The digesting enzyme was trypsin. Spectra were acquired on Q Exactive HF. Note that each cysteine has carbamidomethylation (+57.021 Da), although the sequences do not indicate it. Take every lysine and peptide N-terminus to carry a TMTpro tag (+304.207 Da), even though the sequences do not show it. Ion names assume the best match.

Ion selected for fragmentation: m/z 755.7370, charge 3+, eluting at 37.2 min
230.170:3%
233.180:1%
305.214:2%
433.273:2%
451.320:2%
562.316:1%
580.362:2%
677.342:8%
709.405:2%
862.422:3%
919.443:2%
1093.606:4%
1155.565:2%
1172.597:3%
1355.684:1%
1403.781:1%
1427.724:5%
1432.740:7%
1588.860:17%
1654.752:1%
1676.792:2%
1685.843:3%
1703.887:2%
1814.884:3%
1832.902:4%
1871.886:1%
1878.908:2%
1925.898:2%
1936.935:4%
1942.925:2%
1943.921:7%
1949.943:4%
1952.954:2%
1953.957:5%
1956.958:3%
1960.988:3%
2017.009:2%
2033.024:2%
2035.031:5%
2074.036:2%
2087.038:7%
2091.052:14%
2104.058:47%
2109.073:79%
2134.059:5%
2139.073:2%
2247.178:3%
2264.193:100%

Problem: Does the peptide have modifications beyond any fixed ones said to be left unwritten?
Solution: Nope.

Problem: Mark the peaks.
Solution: 451.320 y1, 580.362 y2, 709.405 y3, 1093.606 y7, 1403.781 y10, 1588.860 y12, 1703.887 y13, 433.273 b1, 562.316 b2, 677.342 b3, 862.422 b5, 919.443 b6, 1172.597 b8, 1685.843 b13, 1814.884 b14, 1155.565 b8-NH3, 305.214 tag ion

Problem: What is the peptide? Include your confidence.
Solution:
1. QEDGQGPRPSSIEEK	confident, 99%

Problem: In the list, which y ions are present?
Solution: y1, y2, y3, y7, y10, y12 and y13.

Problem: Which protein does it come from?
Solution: Caskin-1 (Caskin1, Q8VHK2), residues 1391 to 1405.

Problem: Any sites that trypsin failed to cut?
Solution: None present.

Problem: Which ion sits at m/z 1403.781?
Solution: The peak at m/z 1403.781 belongs to y10, i.e. the last 10 residues (GPRPSSIEEK), charge 1+.